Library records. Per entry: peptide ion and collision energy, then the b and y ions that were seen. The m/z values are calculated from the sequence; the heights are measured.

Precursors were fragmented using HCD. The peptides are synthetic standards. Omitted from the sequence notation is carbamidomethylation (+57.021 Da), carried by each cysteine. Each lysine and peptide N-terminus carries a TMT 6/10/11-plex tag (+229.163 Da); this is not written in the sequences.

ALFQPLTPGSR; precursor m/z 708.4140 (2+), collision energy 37
add_peak(175.119, 32.0) y1; add_peak(259.140, 8.0) y5^2; add_peak(262.151, 2.0) y2; add_peak(301.207, 86.0) b1; add_peak(319.172, 2.0) y3
add_peak(414.291, 73.0) b2; add_peak(416.225, 47.0) y4; add_peak(517.273, 11.0) y5; add_peak(561.360, 59.0) b3; add_peak(630.357, 4.0) y6
add_peak(689.418, 100.0) b4; add_peak(727.410, 67.0) y7; add_peak(786.471, 4.0) b5; add_peak(855.468, 17.0) y8; add_peak(899.555, 17.0) b6
add_peak(1000.603, 15.0) b7; add_peak(1002.537, 32.0) y9; add_peak(1115.621, 25.0) y10; add_peak(1241.709, 6.0) b10

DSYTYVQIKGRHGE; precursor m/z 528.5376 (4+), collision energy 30
add_peak(148.060, 1.0) y1; add_peak(205.082, 1.0) y2; add_peak(342.141, 2.0) y3; add_peak(342.540, 2.0) y7^3; add_peak(345.197, 1.0) b1
add_peak(385.226, 4.0) y8^3; add_peak(418.249, 12.0) y9^3; add_peak(432.229, 11.0) b2; add_peak(456.764, 16.0) y6^2; add_peak(472.603, 8.0) y10^3
add_peak(506.286, 5.0) y11^3; add_peak(513.306, 34.0) y7^2; add_peak(555.263, 5.0) y5; add_peak(577.336, 100.0) y8^2; add_peak(590.670, 3.0) b11^3
add_peak(595.292, 26.0) b3; add_peak(626.870, 64.0) y9^2; add_peak(636.356, 2.0) b12^3; add_peak(696.340, 34.0) b4; add_peak(708.401, 31.0) y10^2
add_peak(758.925, 7.0) y11^2; add_peak(859.404, 23.0) b5; add_peak(958.472, 3.0) b6; add_peak(1086.531, 1.0) b7

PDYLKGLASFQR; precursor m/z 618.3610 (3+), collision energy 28
add_peak(175.119, 43.0) y1; add_peak(303.178, 3.0) y2; add_peak(442.250, 61.0) b2; add_peak(450.246, 2.0) y3; add_peak(537.278, 5.0) y4
add_peak(538.331, 15.0) b5^2; add_peak(566.842, 19.0) b6^2; add_peak(568.343, 12.0) y8^2; add_peak(605.313, 9.0) b3; add_peak(608.315, 7.0) y5
add_peak(623.384, 25.0) b7^2; add_peak(624.885, 10.0) y9^2; add_peak(658.903, 26.0) b8^2; add_peak(702.419, 36.0) b9^2; add_peak(706.417, 100.0) y10^2
add_peak(718.397, 4.0) b4; add_peak(763.930, 10.0) y11^2; add_peak(775.953, 17.0) b10^2; add_peak(778.421, 16.0) y7; add_peak(839.982, 46.0) b11^2
add_peak(1135.678, 4.0) y8

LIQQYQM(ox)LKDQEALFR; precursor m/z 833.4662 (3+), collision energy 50
add_peak(175.119, 49.0) y1; add_peak(322.187, 10.0) y2; add_peak(343.254, 100.0) b1; add_peak(435.271, 6.0) y3; add_peak(456.338, 57.0) b2
add_peak(506.309, 25.0) y4; add_peak(584.397, 46.0) b3; add_peak(618.351, 2.0) y8^2; add_peak(635.351, 5.0) y5; add_peak(712.456, 27.0) b4
add_peak(763.410, 37.0) y6; add_peak(875.519, 9.0) b5; add_peak(878.437, 6.0) y7; add_peak(1003.577, 5.0) b6; add_peak(1235.695, 1.0) y8

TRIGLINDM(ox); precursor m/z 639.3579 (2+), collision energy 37
add_peak(166.053, 18.0) y1; add_peak(281.080, 7.0) y2; add_peak(329.216, 4.0) b4^2; add_peak(331.218, 4.0) b1; add_peak(385.758, 8.0) b5^2
add_peak(442.300, 11.0) b6^2; add_peak(487.319, 7.0) b2; add_peak(499.321, 20.0) b7^2; add_peak(556.835, 100.0) b8^2; add_peak(657.424, 5.0) b4
add_peak(770.509, 14.0) b5; add_peak(883.593, 10.0) b6; add_peak(997.636, 8.0) b7; add_peak(1112.662, 7.0) b8

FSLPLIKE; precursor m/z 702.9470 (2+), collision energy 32
add_peak(377.239, 33.3) b1; add_peak(464.271, 44.4) b2; add_peak(505.318, 33.3) y2; add_peak(577.355, 77.8) b3; add_peak(618.402, 11.1) y3
add_peak(629.420, 55.6) b7^2; add_peak(787.492, 11.1) b5; add_peak(828.539, 100.0) y5; add_peak(900.576, 11.1) b6; add_peak(941.623, 11.1) y6
add_peak(1028.655, 22.2) y7

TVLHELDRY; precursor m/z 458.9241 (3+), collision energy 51
add_peak(182.081, 2.0) y1; add_peak(331.218, 100.0) b1; add_peak(338.182, 10.0) y2; add_peak(430.286, 52.0) b2; add_peak(453.209, 2.0) y3
add_peak(543.370, 14.0) b3; add_peak(566.293, 4.0) y4; add_peak(695.336, 3.0) y5

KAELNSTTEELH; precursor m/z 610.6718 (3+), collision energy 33
add_peak(156.077, 100.0) y1; add_peak(269.161, 18.0) y2; add_peak(294.218, 2.0) b1^2; add_peak(329.736, 2.0) b2^2; add_peak(394.258, 11.0) b3^2
add_peak(398.203, 2.0) y3; add_peak(450.800, 5.0) b4^2; add_peak(507.821, 11.0) b5^2; add_peak(551.337, 11.0) b6^2; add_peak(587.428, 1.0) b1
add_peak(601.861, 18.0) b7^2; add_peak(652.385, 19.0) b8^2; add_peak(716.906, 43.0) b9^2; add_peak(781.427, 63.0) b10^2; add_peak(787.508, 2.0) b3
add_peak(837.969, 11.0) b11^2; add_peak(900.592, 1.0) b4; add_peak(1014.635, 1.0) b5